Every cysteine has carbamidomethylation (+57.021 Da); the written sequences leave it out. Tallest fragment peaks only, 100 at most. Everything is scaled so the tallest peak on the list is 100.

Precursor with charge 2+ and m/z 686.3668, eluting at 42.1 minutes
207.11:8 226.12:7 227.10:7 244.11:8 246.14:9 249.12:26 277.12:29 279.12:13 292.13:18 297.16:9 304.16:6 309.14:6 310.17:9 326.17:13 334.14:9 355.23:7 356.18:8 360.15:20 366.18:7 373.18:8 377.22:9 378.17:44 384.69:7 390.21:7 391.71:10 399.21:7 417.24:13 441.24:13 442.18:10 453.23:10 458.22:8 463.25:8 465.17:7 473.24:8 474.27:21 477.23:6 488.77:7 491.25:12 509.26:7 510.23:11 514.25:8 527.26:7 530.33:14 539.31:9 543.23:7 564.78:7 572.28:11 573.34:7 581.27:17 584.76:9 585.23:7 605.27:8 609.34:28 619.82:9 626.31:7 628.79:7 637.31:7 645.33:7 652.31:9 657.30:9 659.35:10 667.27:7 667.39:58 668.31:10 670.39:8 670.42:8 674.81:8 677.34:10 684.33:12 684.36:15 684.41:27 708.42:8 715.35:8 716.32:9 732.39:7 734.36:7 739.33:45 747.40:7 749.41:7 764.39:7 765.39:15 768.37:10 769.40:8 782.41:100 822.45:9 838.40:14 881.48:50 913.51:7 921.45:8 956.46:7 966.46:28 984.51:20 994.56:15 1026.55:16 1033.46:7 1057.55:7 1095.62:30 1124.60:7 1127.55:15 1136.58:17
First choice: FETLVN(deam)HLIER
Reliability: confident
Close rivals: none
Mods: deamidation on N6; Precursor mass error: -0.3 ppm; Cleavages seen: 8 of 10
Assigned peaks: a_2 = 249.12 | b_2 = 277.12 | y_2 = 304.16 | b_3-H2O = 360.15 | int. N(deam)HL = 366.18 | b_3 = 378.17 | y_6^2+ = 391.71 | y_3 = 417.24 | b_4-H2O = 473.24 | b_4 = 491.25 | y_4 = 530.33 | y_9-H2O^2+ = 539.31 | y_5 = 667.39 | y_6-NH3 = 765.39 | y_6 = 782.41 | y_7 = 881.48 | y_8 = 994.56 | y_9 = 1095.62

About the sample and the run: The sample was sourced from Arabidopsis thaliana. The protein sample was treated with trypsin for digestion. Instrument used: maXis.